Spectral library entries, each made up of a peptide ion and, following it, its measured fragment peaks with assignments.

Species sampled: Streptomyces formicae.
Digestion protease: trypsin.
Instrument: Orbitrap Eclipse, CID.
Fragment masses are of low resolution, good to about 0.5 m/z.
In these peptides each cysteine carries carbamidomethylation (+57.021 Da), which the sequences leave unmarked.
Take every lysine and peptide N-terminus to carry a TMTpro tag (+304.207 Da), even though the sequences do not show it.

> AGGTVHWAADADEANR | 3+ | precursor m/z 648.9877
BEGIN PEAKS
542.7 : 100 b8²⁺
932.4 : 97 y9
690.4 : 94 b5
414.3 : 92 b6²⁺
596.3 : 89
507.3 : 79 b7²⁺
861.3 : 71 y8
1118.4 : 62 y10
596.9 : 57
543.3 : 40
628.3 : 39 y11²⁺
578.3 : 38 b9²⁺
790.4 : 37 y7
933.3 : 34 y9+i
640.1 : 34
414.8 : 32
631.3 : 32
827.5 : 31 b6
637.0 : 30
675.3 : 26 y6
635.7 : 25 b10²⁺
636.3 : 24
1119.4 : 23 y10+i
628.7 : 23
591.3 : 22 b4
728.8 : 22 b12²⁺ or y13²⁺
489.3 : 21 y4
578.8 : 19
691.4 : 18 b5+i
507.8 : 17
729.4 : 16
892.9 : 15
671.3 : 14 b11²⁺
862.2 : 14 y8+i
895.4 : 14
360.1 : 12 y3
793.8 : 12
637.5 : 11
604.3 : 11 y5
672.3 : 10
614.2 : 10
894.3 : 10
567.3 : 9
895.7 : 9
405.1 : 9
634.4 : 9
559.8 : 9 y10²⁺
886.0 : 9 b15²⁺
676.4 : 9 y6+i
891.4 : 9
632.3 : 8
603.9 : 8
932.1 : 8
619.7 : 8
862.6 : 8
549.3 : 8
793.3 : 8 b13²⁺
779.8 : 7
451.3 : 7
392.2 : 7
591.7 : 7
493.2 : 7
894.7 : 7
407.2 : 7
END PEAKS
Match probability: 99%

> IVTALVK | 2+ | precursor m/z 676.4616
BEGIN PEAKS
641.5 : 100
934.6 : 54 y6
451.3 : 36 y1
418.3 : 32 b1 or y5²⁺
1196.8 : 31
901.6 : 30 b6
1191.8 : 29
835.6 : 24 y5
1195.8 : 24
550.4 : 23 y2
517.4 : 22 b2
802.5 : 21 b5
1194.8 : 20
1197.8 : 17
663.5 : 17 y3
667.4 : 15 p-H2O²⁺
618.5 : 14 b3
627.3 : 12
390.2 : 10 a1
1190.7 : 9
1122.7 : 9
655.6 : 9
689.5 : 9 b4
1192.8 : 8
636.0 : 8
935.5 : 8 y6+i
734.4 : 8
640.9 : 7
1193.8 : 7
602.9 : 7
627.7 : 7
658.3 : 7
615.9 : 6
650.5 : 6
636.5 : 6
662.4 : 5
667.9 : 5
305.2 : 5
1047.7 : 5
734.8 : 5
508.3 : 4
650.2 : 4
664.6 : 4 y3+i
652.0 : 4
588.4 : 4
554.5 : 4
902.6 : 4 b6+i
836.5 : 3 y5+i
452.3 : 3 y1+i
1119.7 : 3
870.3 : 3
803.6 : 3 b5+i
936.0 : 3
863.4 : 3
780.3 : 3
1049.5 : 2
590.6 : 2
577.4 : 2
1123.7 : 2
872.4 : 2
545.1 : 2
462.2 : 2
578.6 : 2
706.8 : 2
END PEAKS
Match probability: 99%

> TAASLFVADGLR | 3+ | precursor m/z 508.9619
BEGIN PEAKS
448.3 : 100 b6²⁺
497.8 : 97 b7²⁺
531.3 : 70 y5
323.2 : 51
630.4 : 45 y6
533.3 : 43 b8²⁺
460.2 : 42 y4
748.5 : 35 b5
491.3 : 35
695.5 : 34
389.2 : 30 y7²⁺
777.5 : 29 y7
499.8 : 28
498.4 : 26
374.8 : 26
365.7 : 26
448.8 : 25
474.0 : 25
500.3 : 23
458.2 : 20
345.2 : 19 y3
451.4 : 19
473.2 : 17
694.5 : 17
532.3 : 17 y5+i
533.9 : 16
675.9 : 15 b11²⁺
635.4 : 15 b4
619.5 : 14 b10²⁺
481.2 : 14
617.4 : 13 b4-H2O
230.2 : 12
497.1 : 12
492.3 : 11
435.3 : 11
452.2 : 11
631.3 : 10 y6+i
435.8 : 10
895.5 : 9 b6
778.4 : 9 y7+i
676.4 : 9
458.8 : 9
231.1 : 8
279.2 : 8
280.1 : 7
494.6 : 7
749.5 : 7 b5+i
696.3 : 7
461.3 : 7 y4+i
321.2 : 6
366.2 : 6
322.2 : 6
336.2 : 5
305.2 : 5
389.8 : 5
538.2 : 4
501.4 : 4
380.3 : 4 y7-H2O²⁺
362.3 : 4
306.2 : 4
738.4 : 4
388.2 : 4
288.2 : 4 y2
566.2 : 4
END PEAKS
Match probability: 99%

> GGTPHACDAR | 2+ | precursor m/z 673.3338
BEGIN PEAKS
655.4 : 100
585.4 : 52
664.4 : 33 p-H2O²⁺
1100.5 : 31 b8
643.3 : 17
1190.6 : 14
651.3 : 13
638.5 : 11
656.4 : 11
620.8 : 11
246.2 : 11 y2
1189.5 : 10
1185.5 : 9
826.4 : 9 y7
520.3 : 7 b3
1191.5 : 7
637.4 : 7
650.1 : 7
654.2 : 7
616.1 : 6
611.5 : 6
625.0 : 6
641.5 : 6
625.6 : 6
620.3 : 6
616.6 : 6
642.4 : 6
607.5 : 6
1188.6 : 6
663.2 : 5
586.3 : 5
598.3 : 5
1187.5 : 5
336.2 : 5
1101.4 : 5 b8+i
709.5 : 4
1184.5 : 4
1186.5 : 3
593.4 : 3
256.1 : 3
321.2 : 3
581.4 : 3
825.5 : 3 b6
596.0 : 2
1116.5 : 2
584.2 : 2
1171.5 : 2 b9
433.1 : 2
584.6 : 2
580.1 : 2
754.4 : 2 b5
284.3 : 2
355.3 : 2
571.3 : 2
320.2 : 2
378.1 : 2
586.9 : 2
599.2 : 2
362.2 : 2
579.4 : 2
595.4 : 2
597.4 : 2
592.3 : 2
575.9 : 2
END PEAKS
Match probability: 99%

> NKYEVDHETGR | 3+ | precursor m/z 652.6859
BEGIN PEAKS
679.4 : 100 b6²⁺
599.3 : 66 y5
899.9 : 55
900.4 : 45
900.9 : 42
898.5 : 41
901.4 : 39
899.0 : 27
680.1 : 24
899.4 : 22
600.3 : 20 y5+i
902.0 : 17
634.7 : 14
632.8 : 14
812.4 : 14 b8²⁺
333.2 : 11 y3
670.8 : 11 b6-H2O²⁺ or b6-NH3²⁺
572.3 : 11 b4²⁺
646.7 : 10 p-H2O³⁺
898.0 : 9
891.5 : 8 b10²⁺
641.1 : 8
864.0 : 7
891.9 : 7
813.0 : 7
626.6 : 6
813.4 : 6
507.8 : 6
890.9 : 6
572.8 : 6
426.2 : 5
890.0 : 5
892.4 : 5
621.9 : 5 b5²⁺
627.0 : 5
637.8 : 4
632.0 : 4
912.9 : 4
892.9 : 4
617.5 : 4
1201.7 : 4
1202.7 : 3
1200.7 : 3
643.4 : 3
914.4 : 3
913.4 : 3
622.5 : 3
889.3 : 3
890.5 : 3
913.9 : 3
431.1 : 3
714.3 : 3 y6
855.0 : 3
864.5 : 2
748.1 : 2 b7²⁺
863.5 : 2
678.8 : 2
419.3 : 2 b1
942.4 : 2 y8
569.9 : 2
769.4 : 2 y10²⁺
630.8 : 2
915.3 : 2
620.8 : 2
END PEAKS
Match probability: 99%

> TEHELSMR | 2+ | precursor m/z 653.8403
BEGIN PEAKS
1152.6 : 100
1149.5 : 98
644.8 : 53 p-H2O²⁺
638.8 : 48
506.3 : 31 y4
645.3 : 29
801.4 : 29 b4
1145.6 : 27
772.4 : 26 y6
1151.5 : 22
623.8 : 19
535.3 : 18 b2
492.2 : 18
1150.6 : 17
1077.5 : 17
901.4 : 16 y7
618.6 : 15
1153.6 : 15
1146.5 : 14
1132.6 : 13 b7
636.4 : 12
501.2 : 10 b6²⁺
401.2 : 9 b4²⁺
914.6 : 9 b5
631.8 : 9
508.2 : 9
773.4 : 8 y6+i
1134.5 : 8
406.2 : 7 b1
1177.6 : 7
1148.5 : 6
557.8 : 6
619.0 : 6
1181.5 : 5
1114.5 : 5 b7-H2O
639.7 : 5
635.8 : 5
457.6 : 5
639.3 : 5
672.3 : 5 b3
614.8 : 5
642.5 : 4
1131.6 : 4
1180.5 : 4
633.2 : 4
1147.4 : 4
592.2 : 4
601.3 : 4
1074.5 : 4
641.5 : 4
632.4 : 4
799.3 : 4
1001.5 : 4 b6
507.2 : 3 y4+i
509.4 : 3
501.7 : 3
393.1 : 3 y3
1128.4 : 3
635.2 : 3
1078.3 : 3
902.3 : 3 y7+i
794.5 : 3
1002.6 : 3
1152.1 : 3
END PEAKS
Match probability: 99%